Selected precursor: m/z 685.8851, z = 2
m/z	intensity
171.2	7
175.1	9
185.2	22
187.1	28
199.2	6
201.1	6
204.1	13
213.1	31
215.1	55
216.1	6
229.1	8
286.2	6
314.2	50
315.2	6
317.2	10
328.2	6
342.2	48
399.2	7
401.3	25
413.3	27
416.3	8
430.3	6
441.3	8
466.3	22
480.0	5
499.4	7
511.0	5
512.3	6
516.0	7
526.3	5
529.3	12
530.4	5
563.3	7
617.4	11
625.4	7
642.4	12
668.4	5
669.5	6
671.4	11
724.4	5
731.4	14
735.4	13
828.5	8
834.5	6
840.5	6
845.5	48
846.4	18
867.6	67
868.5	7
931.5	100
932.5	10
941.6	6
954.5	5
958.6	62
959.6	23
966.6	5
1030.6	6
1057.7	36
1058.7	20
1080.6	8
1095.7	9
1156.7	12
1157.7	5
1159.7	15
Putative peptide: DVVVINNSNVLGK [99%]
Formula: C59H103N17O20
Calculated mass: 1369.7565 Da
Precursor mass error: -0.6 ppm
Share of listed intensity explained: 48%
Observed mass: 1369.756 Da
Stretches of unproven order: D1-V2, G12-K13
Fragment assignments: 204.1: y2, 317.2: y3, 416.3: y4, 530.4: y5, 617.4: y6, 731.4: y7, 845.5: y8, 958.6: y9, 480.0: y9++, 1057.7: y10, 529.3: y10++, 1156.7: y11, 215.1: b2, 314.2: b3, 413.3: b4, 526.3: b5, 399.2: y4-NH3, 512.3: y5-H2O, 828.5: y8-NH3, 941.6: y9-NH3, 286.2: a3, 187.1: a2 or y2-NH3, 846.4: y8 isotope, 959.6: y9 isotope, 1058.7: y10 isotope, 1157.7: y11 isotope

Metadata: Conditions of this sample: organism: enrichment culture (Acetobacterium wieringae and Comamonas sp.); material: cells; medium: H2/bicarbonate minimal medium; treatment: isoprene; time: 10 days. The protein sample was treated with trypsin for digestion. Acquisition: HCD on Orbitrap Fusion Lumos. Fragment tolerance: 0.5 m/z.